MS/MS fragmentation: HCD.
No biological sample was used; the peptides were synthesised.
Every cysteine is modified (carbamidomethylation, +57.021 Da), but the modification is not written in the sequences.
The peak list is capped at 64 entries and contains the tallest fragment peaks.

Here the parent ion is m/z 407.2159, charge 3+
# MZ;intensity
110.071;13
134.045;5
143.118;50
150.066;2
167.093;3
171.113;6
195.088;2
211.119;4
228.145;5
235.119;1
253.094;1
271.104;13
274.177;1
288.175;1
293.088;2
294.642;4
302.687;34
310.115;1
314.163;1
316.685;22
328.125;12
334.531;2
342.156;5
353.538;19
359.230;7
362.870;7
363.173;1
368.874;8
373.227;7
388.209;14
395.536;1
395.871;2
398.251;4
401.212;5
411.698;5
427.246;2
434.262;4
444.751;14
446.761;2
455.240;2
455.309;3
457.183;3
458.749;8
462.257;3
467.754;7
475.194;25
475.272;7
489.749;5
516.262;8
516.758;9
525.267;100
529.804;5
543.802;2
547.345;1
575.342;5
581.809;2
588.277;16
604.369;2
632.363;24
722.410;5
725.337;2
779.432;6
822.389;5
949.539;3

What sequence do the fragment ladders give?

The precursor m/z of 407.2159 at charge 3+ translates to a neutral mass of 1218.626 Da.

y ions: C-terminus first, starting mass water plus a proton (19.018):
y1 134.045: +115.027 = D
y2 271.104: +137.059 = H
y3 328.125: +57.021 = G
y4 475.194: +147.069 = F
y5 588.277: +113.083 = L/I
y6 725.337: +137.060 = H
y7 822.389: +97.052 = P
The gap from the last y ion to the whole peptide (MH+) is 397.24, which corresponds to a stretch that the mass alone does not identify

b ladder as read from the N-terminus, with a proton (1.007) as the base:
b2 171.113: +170.106 = a gap consistent with A + V, or G + L/I
b4 398.251: +227.138 = a gap consistent with A + R, or L/I + N, or Q + V
b6 632.363: +234.112 = a gap consistent with A + Y, or F + S, or H + P
b? 949.539: +317.176 = a stretch that the mass alone does not identify
Remainder from the last b ion to MH+ minus water: 252.08 = a gap consistent with D + H

Putting the steps together: <gap 170.106><gap 227.138>PHLFGHD. This is not a full sequence. Leu and Ile weigh the same, so both are written L.

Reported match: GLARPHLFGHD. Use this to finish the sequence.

- GL: calculated 170.106, observed 170.106
- AR: calculated 227.138, observed 227.138
Peptide mass: 1218.626 Da (calculated).

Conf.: 99%
Ions assigned: y1 = 134.045 | y2 = 271.104 | y3 = 328.125 | y4 = 475.194 | y5 = 588.277 | y5(2+) = 294.642 | y6 = 725.337 | y6(2+) = 363.173 | y7 = 822.389 | y7(2+) = 411.698 | y8(2+) = 489.749 | y9(2+) = 525.267 | y10(2+) = 581.809 | y10(3+) = 388.209 | b2 = 171.113 | b4 = 398.251 | b6 = 632.363 | b6(2+) = 316.685 | b7(2+) = 373.227 | b8(2+) = 446.761 | b9 = 949.539 | b9(2+) = 475.272 | b10(2+) = 543.802 | y2-18 = 253.094 | y3-18 = 310.115 | y4-18 = 457.183 | y9-18(2+) = 516.262 | y9-17(2+) = 516.758 | a2 = 143.118 | a6 = 604.369 | p-18(3+) = 401.212 | internal GH-28 = 167.093 | internal GH = 195.088 | internal AR = 228.145 | internal PH = 235.119 | internal FGH = 342.156 | internal HLFG = 455.240 | internal ARPH = 462.257 | immonium H = 110.071